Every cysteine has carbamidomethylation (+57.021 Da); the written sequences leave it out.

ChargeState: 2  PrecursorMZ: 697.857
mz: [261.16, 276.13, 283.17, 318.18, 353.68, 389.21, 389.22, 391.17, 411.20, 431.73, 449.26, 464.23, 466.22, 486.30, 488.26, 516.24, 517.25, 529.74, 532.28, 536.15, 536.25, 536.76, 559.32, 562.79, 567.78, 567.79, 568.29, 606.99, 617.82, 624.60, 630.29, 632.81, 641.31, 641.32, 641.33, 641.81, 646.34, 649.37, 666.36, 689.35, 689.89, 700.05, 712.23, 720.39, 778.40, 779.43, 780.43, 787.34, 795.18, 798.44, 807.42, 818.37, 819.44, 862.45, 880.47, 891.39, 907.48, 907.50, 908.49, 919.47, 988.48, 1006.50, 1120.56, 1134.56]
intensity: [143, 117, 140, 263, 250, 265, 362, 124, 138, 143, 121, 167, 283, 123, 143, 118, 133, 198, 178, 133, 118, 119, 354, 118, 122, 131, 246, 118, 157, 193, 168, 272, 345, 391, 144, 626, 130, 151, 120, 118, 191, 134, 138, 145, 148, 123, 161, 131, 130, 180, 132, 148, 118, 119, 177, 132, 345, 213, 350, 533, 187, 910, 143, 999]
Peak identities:
ion	m/z
y5+	559.32
y8+ +GVM[Oxidation]	862.45
y8++	431.73
y9+ +G	919.47
y10+ +S	1006.50
y12+ +GA	1134.56
y12++	567.79
y13++ +F	641.32
b2+ +IF	261.16
b3+ +G	318.18
b4+ +A	389.22
b8+	689.35
y10-H2O+	988.48
y13-NH3++	632.81
b9-H2O+	818.37
Interpretation: IFGASGGVM[Oxidation]EAALR
Estimated probability: 99%
Mods: oxidation on M9
Elemental formula: C60H99N17O19S
Calculated monoisotopic mass: 1393.7024 Da
Matched intensity: 37%
Bonds covered: 8 of 13
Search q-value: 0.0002
Species: Candidatus Lokiarchaeum
Neutral mass: 1393.699 Da
Order not shown by the fragments: G7-V8, E10-R14

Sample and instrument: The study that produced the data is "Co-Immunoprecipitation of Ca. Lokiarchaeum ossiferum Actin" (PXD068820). Sample organism: Candidatus Lokiarchaeum ossiferum. enzyme=trypsin. Acquired on timsTOF HT.